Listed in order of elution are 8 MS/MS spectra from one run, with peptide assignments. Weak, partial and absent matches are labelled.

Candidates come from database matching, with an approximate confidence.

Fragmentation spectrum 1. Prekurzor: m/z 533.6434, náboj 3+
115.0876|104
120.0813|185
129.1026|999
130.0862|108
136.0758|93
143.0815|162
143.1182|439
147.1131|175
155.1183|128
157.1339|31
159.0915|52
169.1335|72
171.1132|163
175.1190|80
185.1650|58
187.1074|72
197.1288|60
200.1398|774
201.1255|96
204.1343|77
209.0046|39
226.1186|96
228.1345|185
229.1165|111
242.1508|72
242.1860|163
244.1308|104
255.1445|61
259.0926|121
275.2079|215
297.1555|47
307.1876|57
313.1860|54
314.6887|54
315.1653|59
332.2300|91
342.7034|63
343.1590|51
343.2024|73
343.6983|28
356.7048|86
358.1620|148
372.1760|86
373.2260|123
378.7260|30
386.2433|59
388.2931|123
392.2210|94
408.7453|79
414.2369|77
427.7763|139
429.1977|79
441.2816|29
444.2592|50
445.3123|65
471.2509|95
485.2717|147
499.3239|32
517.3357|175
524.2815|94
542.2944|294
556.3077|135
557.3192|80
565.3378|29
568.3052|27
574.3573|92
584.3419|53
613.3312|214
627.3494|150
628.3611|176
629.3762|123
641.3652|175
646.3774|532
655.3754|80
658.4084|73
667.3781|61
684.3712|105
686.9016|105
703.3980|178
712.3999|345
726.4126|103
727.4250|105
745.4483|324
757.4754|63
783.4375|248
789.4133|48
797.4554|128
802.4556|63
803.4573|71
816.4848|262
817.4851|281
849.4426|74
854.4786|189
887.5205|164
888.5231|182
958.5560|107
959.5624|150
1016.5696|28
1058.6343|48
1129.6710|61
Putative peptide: (+57.02)-GIDKAVAAAVEELKK (low, 55%); alternatively GID(+57.02)KAVAAAVEELKK (very low, 15%)
These differ only in where the modification sits.
Peak assignments for the leading candidate:
* 147.1131 = y1
* 275.2079 = y2
* 388.2931 = y3
* 517.3357 = y4
* 646.3774 = y5
* 745.4483 = y6
* 373.2260 = y6++
* 816.4848 = y7
* 408.7453 = y7++
* 887.5205 = y8
* 444.2592 = y8++
* 958.5560 = y9
* 228.1345 = b2
* 343.1590 = b3
* 471.2509 = b4
* 542.2944 = b5
* 641.3652 = b6
* 712.3999 = b7
* 356.7048 = b7++
* 783.4375 = b8
* 392.2210 = b8++
* 854.4786 = b9
* 129.1026 = y1-H2O
* 130.0862 = y1-NH3
* 499.3239 = y4-H2O
* 628.3611 = y5-H2O
* 314.6887 = y5-H2O++
* 524.2815 = b5-H2O
* 200.1398 = a2
* 315.1653 = a3
* 115.0876 = int. AA-CO
* 143.0815 = int. AA
* 143.1182 = int. AV-CO
* 171.1132 = int. AV
* 201.1255 = int. ID-CO
* 229.1165 = int. ID
* 242.1508 = int. AVA
* 242.1860 = int. LK
* 244.1308 = int. DK
* 259.0926 = int. EE
* 313.1860 = int. AVAA
* 358.1620 = int. VEE
* 372.1760 = int. EEL
* 414.2369 = int. DKAV
* 429.1977 = int. AVEE
* 888.5231 = y8 isotope

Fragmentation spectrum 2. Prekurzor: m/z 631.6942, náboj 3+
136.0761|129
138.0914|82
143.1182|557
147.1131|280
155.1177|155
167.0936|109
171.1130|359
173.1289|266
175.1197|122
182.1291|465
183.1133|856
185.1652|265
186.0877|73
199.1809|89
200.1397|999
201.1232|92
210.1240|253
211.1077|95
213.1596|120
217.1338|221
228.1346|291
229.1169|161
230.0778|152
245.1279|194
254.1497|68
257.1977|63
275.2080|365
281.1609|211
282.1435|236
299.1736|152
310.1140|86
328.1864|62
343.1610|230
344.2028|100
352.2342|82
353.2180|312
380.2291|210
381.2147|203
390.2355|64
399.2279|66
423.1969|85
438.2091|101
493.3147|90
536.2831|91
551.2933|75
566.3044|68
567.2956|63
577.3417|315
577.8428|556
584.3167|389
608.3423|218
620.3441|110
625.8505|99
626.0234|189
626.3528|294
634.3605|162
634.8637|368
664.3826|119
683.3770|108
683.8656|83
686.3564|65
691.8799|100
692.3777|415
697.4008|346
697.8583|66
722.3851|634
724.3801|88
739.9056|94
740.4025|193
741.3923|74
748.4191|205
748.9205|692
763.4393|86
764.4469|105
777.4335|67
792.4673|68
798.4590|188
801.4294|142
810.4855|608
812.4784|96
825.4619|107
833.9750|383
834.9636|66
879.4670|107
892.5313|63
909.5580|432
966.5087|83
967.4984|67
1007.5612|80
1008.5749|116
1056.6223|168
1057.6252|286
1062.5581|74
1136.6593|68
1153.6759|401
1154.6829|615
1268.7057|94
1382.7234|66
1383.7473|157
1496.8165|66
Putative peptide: QVAVLDNPFVLLH(+57.02)DKK (medium, 70%)
Peak assignments:
* 147.1131 = y1
* 275.2080 = y2
* 390.2355 = y3
* 584.3167 = y4
* 697.4008 = y5
* 810.4855 = y6
* 909.5580 = y7
* 1056.6223 = y8
* 1153.6759 = y9
* 577.3417 = y9++
* 634.3605 = y10++
* 691.8799 = y11++
* 748.4191 = y12++
* 228.1346 = b2
* 299.1736 = b3
* 626.3528 = b6
* 740.4025 = b7
* 257.1977 = y2-H2O
* 566.3044 = y4-H2O
* 567.2956 = y4-NH3
* 792.4673 = y6-H2O
* 892.5313 = y7-NH3
* 1136.6593 = y9-NH3
* 625.8505 = y10-NH3++
* 739.9056 = y12-NH3++
* 210.1240 = b2-H2O
* 211.1077 = b2-NH3
* 281.1609 = b3-H2O
* 282.1435 = b3-NH3
* 380.2291 = b4-H2O
* 381.2147 = b4-NH3
* 493.3147 = b5-H2O
* 608.3423 = b6-H2O
* 722.3851 = b7-H2O
* 966.5087 = b9-H2O
* 967.4984 = b9-NH3
* 801.4294 = b14-NH3++
* 200.1397 = a2
* 626.0234 = p-NH3+++
* 143.1182 = int. VA-CO
* 171.1130 = int. VA
* 185.1652 = int. VL-CO
* 201.1232 = int. LD-CO
* 213.1596 = int. VL
* 217.1338 = int. PF-CO
* 229.1169 = int. LD
* 230.0778 = int. DN
* 245.1279 = int. PF
* 310.1140 = int. H(+57.02)D
* 328.1864 = int. VLD
* 343.1610 = int. LDN
* 399.2279 = int. AVLD
* 423.1969 = int. LH(+57.02)D
* 438.2091 = int. H(+57.02)DK
* 536.2831 = int. LLH(+57.02)D
* 551.2933 = int. LH(+57.02)DK
* 764.4469 = int. PFVLLH(+57.02)

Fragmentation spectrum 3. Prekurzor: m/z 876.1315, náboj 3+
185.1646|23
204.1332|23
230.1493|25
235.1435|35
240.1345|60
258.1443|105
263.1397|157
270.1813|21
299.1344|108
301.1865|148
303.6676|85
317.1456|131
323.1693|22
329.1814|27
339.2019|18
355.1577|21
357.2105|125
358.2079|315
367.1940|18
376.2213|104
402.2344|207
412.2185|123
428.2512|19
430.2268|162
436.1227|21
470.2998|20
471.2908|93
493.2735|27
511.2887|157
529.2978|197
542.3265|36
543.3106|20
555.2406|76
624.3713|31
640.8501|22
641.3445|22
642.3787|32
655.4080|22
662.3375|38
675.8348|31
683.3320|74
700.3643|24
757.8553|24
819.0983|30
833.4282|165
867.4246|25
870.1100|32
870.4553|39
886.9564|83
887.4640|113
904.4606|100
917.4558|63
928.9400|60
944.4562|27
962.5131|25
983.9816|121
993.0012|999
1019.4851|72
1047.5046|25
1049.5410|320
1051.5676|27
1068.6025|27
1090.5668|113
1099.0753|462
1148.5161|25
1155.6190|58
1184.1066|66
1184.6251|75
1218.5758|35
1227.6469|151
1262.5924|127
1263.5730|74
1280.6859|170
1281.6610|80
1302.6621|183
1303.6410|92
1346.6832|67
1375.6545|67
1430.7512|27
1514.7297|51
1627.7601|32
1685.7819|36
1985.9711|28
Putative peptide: TASGIVIPDAAAEKPDQGEVLAIGPGK with a sodium ion in place of a proton (+21.982 Da) (unlocalised) (fairly high, 90%)
Protein match: Co-chaperonin GroES (groES, Q9ZFE1) | Location: 21-47
Peak assignments:
* 204.1332 = y2
* 301.1865 = y3
* 358.2079 = y4
* 471.2908 = y5
* 542.3265 = y6
* 655.4080 = y7
* 1068.6025 = y11
* 1280.6859 = y13
* 640.8501 = y13++
* 886.9564 = y18++
* 944.4562 = y19++
* 993.0012 = y20++
* 1049.5410 = y21++
* 1099.0753 = y22++
* 1155.6190 = y23++
* 1184.1066 = y24++
* 1227.6469 = y25++
* 317.1456 = b4
* 430.2268 = b5
* 529.2978 = b6
* 642.3787 = b7
* 1218.5758 = b13
* 1346.6832 = b14
* 1051.5676 = y11-NH3
* 983.9816 = y20-H2O++
* 1090.5668 = y22-NH3++
* 299.1344 = b4-H2O
* 412.2185 = b5-H2O
* 511.2887 = b6-H2O
* 624.3713 = b7-H2O
* 402.2344 = a5
* 870.1100 = p-H2O+++
* 870.4553 = p-NH3+++
* 240.1345 = int. SGI-H2O
* 258.1443 = int. SGI
* 270.1813 = int. GIV
* 329.1814 = int. ASGI
* 339.2019 = int. AIGP
* 355.1577 = int. PDAA
* 357.2105 = int. SGIV
* 887.4640 = y18++ isotope

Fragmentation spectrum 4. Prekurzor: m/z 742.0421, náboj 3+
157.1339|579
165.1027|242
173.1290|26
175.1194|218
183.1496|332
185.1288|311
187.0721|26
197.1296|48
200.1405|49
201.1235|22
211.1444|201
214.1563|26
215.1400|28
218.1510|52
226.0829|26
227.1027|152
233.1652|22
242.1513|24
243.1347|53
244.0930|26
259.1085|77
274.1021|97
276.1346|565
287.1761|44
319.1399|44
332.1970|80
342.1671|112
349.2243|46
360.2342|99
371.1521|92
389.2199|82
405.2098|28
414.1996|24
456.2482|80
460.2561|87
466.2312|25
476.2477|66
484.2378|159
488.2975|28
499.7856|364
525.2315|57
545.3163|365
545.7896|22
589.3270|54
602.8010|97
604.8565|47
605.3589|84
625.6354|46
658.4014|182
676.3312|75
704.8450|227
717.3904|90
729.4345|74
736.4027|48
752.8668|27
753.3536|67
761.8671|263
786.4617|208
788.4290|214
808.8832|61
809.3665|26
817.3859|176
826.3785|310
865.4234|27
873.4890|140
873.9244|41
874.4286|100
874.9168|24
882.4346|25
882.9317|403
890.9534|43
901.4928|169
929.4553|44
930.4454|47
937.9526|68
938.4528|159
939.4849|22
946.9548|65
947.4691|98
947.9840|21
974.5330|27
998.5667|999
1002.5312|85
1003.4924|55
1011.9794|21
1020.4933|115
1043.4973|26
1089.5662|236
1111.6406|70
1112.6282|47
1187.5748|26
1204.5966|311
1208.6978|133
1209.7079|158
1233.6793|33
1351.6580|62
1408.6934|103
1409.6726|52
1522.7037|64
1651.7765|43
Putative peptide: AIFQLENGFDST(+27.99)SGALGQGKR (very low, 35%); alternatively AIFQLENGFDSTS(+27.99)GALGQGKR (very low, 35%); alternatively AIFQLENGFDS(+27.99)TSGALGQGKR (very low, 20%)
These differ only in where the modification sits.
Protein match: Porin (JAO13_04185, A0A8I1AM16) | Location: 76-96
Peak assignments for the leading candidate:
* 175.1194 = y1
* 360.2342 = y3
* 488.2975 = y4
* 545.3163 = y5
* 658.4014 = y6
* 729.4345 = y7
* 786.4617 = y8
* 873.4890 = y9
* 1002.5312 = y10
* 1089.5662 = y11
* 1204.5966 = y12
* 602.8010 = y12++
* 1351.6580 = y13
* 676.3312 = y13++
* 1408.6934 = y14
* 704.8450 = y14++
* 1522.7037 = y15
* 761.8671 = y15++
* 1651.7765 = y16
* 826.3785 = y16++
* 882.9317 = y17++
* 946.9548 = y18++
* 1020.4933 = y19++
* 185.1288 = b2
* 332.1970 = b3
* 460.2561 = b4
* 1187.5748 = y12-NH3
* 752.8668 = y15-H2O++
* 753.3536 = y15-NH3++
* 817.3859 = y16-H2O++
* 873.9244 = y17-H2O++
* 874.4286 = y17-NH3++
* 937.9526 = y18-H2O++
* 938.4528 = y18-NH3++
* 1011.9794 = y19-NH3++
* 1003.4924 = b9-NH3
* 157.1339 = a2
* 214.1563 = int. QL-CO
* 215.1400 = int. LE-CO
* 226.0829 = int. EN-H2O
* 242.1513 = int. QL
* 243.1347 = int. LE
* 244.0930 = int. EN
* 274.1021 = int. T(+27.99)SG
* 276.1346 = int. FQ
* 319.1399 = int. NGF
* 389.2199 = int. IFQ
* 414.1996 = int. LENG

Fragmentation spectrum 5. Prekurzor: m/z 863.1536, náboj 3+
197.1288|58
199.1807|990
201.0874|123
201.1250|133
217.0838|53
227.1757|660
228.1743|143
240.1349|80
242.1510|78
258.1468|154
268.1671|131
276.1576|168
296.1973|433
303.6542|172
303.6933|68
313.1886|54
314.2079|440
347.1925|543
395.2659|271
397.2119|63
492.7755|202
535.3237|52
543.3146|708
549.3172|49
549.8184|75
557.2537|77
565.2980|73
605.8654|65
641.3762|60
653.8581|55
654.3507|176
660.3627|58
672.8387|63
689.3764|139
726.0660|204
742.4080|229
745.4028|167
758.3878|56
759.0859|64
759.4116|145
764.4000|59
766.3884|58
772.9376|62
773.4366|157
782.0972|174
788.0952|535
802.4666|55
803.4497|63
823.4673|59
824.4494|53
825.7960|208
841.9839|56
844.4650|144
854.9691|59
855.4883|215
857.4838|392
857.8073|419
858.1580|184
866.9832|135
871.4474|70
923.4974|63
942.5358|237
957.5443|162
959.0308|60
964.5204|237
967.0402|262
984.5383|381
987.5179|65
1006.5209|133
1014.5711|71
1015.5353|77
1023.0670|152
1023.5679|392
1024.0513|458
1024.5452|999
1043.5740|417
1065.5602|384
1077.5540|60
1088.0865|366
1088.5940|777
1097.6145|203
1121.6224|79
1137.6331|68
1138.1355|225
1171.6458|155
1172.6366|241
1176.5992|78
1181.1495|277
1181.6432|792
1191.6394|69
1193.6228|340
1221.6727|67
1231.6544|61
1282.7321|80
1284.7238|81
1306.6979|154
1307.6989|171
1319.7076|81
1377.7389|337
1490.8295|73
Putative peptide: none found

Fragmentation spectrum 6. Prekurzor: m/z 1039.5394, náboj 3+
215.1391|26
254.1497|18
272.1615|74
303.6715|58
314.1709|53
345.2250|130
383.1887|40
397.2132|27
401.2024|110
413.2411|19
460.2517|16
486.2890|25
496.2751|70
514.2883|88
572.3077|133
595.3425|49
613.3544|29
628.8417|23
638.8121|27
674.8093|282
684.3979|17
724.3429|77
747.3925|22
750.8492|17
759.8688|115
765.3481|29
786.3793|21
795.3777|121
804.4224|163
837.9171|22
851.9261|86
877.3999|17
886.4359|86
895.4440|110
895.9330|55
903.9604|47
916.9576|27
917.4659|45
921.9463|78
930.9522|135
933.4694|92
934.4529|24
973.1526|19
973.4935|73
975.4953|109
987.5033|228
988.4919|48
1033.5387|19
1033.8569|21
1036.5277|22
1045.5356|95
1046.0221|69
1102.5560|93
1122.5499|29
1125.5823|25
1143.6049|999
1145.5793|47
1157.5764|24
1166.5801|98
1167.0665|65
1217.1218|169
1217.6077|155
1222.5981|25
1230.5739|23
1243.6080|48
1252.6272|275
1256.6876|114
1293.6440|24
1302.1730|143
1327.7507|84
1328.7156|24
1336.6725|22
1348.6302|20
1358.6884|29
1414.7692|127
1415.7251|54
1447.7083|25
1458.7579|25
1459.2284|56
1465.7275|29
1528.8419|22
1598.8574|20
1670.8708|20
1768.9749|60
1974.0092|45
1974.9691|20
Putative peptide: TVAELVATQNPADVAALSALPLEGSTVDAVR with a potassium ion in place of a proton (+37.956 Da); the site is not settled (fairly high, 90%)
Protein match: Elongation factor Ts (tsf, A0A0J5WH63) | Location: 95-125
Peak assignments:
* 345.2250 = y3
* 460.2517 = y4
* 747.3925 = y7
* 804.4224 = y8
* 933.4694 = y9
* 1143.6049 = y11
* 572.3077 = y11++
* 1256.6876 = y12
* 628.8417 = y12++
* 1414.7692 = y14
* 1598.8574 = y16
* 1768.9749 = y18
* 1045.5356 = y21++
* 1102.5560 = y22++
* 1166.5801 = y23++
* 1217.1218 = y24++
* 1252.6272 = y25++
* 1302.1730 = y26++
* 1358.6884 = y27++
* 1458.7579 = y29++
* 272.1615 = b3
* 401.2024 = b4
* 514.2883 = b5
* 613.3544 = b6
* 684.3979 = b7
* 1348.6302 = b13
* 1447.7083 = b14
* 1974.0092 = b20
* 1125.5823 = y11-H2O
* 1974.9691 = y20-H2O
* 988.4919 = y20-NH3++
* 1036.5277 = y21-H2O++
* 1157.5764 = y23-H2O++
* 1243.6080 = y25-H2O++
* 1293.6440 = y26-NH3++
* 254.1497 = b3-H2O
* 383.1887 = b4-H2O
* 496.2751 = b5-H2O
* 595.3425 = b6-H2O
* 1033.5387 = p-H2O+++
* 1033.8569 = p-NH3+++
* 314.1709 = int. AEL
* 413.2411 = int. VAEL

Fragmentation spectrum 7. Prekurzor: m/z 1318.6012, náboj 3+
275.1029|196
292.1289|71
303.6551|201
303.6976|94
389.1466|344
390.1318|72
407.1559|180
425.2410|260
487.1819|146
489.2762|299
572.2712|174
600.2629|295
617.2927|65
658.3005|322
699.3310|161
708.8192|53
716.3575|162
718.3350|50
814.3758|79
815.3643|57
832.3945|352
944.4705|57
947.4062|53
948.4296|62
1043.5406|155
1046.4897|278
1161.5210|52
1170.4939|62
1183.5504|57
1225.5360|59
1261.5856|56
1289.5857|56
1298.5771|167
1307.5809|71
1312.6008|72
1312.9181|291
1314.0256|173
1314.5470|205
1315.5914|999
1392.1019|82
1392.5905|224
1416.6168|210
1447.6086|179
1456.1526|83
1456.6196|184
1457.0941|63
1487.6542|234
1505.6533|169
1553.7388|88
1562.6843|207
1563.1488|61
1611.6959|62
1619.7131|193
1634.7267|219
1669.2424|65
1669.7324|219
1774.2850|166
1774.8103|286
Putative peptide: QYDPIVDLVQGVTADNYFGSVFATPGDVDNNDNSLR with a calcium ion in place of two protons (+37.947 Da); the site is not settled (fairly high, 90%)
Protein match: Porin (JAO13_04185, A0A8I1AM16) | Location: 119-154
Peak assignments:
* 489.2762 = y4
* 718.3350 = y6
* 832.3945 = y7
* 947.4062 = y8
* 1046.4897 = y9
* 1161.5210 = y10
* 1315.5914 = y12
* 658.3005 = y12++
* 1416.6168 = y13
* 708.8192 = y13++
* 1487.6542 = y14
* 1634.7267 = y15
* 1314.0256 = y24++
* 1392.1019 = y26++
* 1456.1526 = y27++
* 1505.6533 = y28++
* 1619.7131 = y30++
* 1669.2424 = y31++
* 1774.2850 = y33++
* 292.1289 = b2
* 407.1559 = b3
* 617.2927 = b5
* 716.3575 = b6
* 944.4705 = b8
* 1043.5406 = b9
* 815.3643 = y7-NH3
* 1298.5771 = y12-NH3
* 1447.6086 = y27-NH3++
* 275.1029 = b2-NH3
* 389.1466 = b3-H2O
* 390.1318 = b3-NH3
* 487.1819 = b4-NH3
* 600.2629 = b5-NH3
* 699.3310 = b6-NH3
* 814.3758 = b7-NH3
* 1312.6008 = p-H2O+++
* 1312.9181 = p-NH3+++
* 425.2410 = int. DPIV
* 1669.7324 = y31++ isotope

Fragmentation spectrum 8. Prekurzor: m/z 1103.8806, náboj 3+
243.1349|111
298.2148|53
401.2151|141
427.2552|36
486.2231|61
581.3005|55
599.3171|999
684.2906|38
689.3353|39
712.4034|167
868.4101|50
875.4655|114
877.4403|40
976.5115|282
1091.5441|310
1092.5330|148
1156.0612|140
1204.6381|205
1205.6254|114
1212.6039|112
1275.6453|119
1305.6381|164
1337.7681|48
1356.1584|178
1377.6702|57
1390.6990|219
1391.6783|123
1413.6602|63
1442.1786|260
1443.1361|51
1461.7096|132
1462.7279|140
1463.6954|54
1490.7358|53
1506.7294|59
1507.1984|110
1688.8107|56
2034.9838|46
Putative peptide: LALEGDTGELGEVAIMNLADALDTYIPTPER, carrying a sodium ion in place of a proton (+21.982 Da) at an undetermined site (fairly high, 90%)
Peak assignments:
* 401.2151 = y3
* 599.3171 = y5
* 712.4034 = y6
* 875.4655 = y7
* 976.5115 = y8
* 1091.5441 = y9
* 1204.6381 = y10
* 1275.6453 = y11
* 1390.6990 = y12
* 1461.7096 = y13
* 1156.0612 = y21++
* 1212.6039 = y22++
* 1305.6381 = y24++
* 1356.1584 = y25++
* 1413.6602 = y26++
* 1442.1786 = y27++
* 1506.7294 = y28++
* 298.2148 = b3
* 427.2552 = b4
* 1377.6702 = b14
* 1490.7358 = b15
* 2034.9838 = b20
* 581.3005 = b6-H2O
* 868.4101 = b9-H2O
* 243.1349 = int. LE

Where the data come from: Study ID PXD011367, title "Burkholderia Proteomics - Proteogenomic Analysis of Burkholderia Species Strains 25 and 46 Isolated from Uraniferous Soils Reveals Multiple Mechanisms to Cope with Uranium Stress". The sample was prepared from Burkholderia sp. H5.7(2011). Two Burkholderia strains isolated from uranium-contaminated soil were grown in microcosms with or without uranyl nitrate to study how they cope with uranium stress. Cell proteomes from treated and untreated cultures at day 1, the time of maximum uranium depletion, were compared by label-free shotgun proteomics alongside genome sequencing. Sample details: strain: SRS-46; genome: SAMN08567954; material: cells; treatment: untreated (no uranium); dose: 0 µM uranium; time: 1 day; medium: 4 M medium with 0.04% yeast extract. Protease: trypsin. Measured on Q Exactive.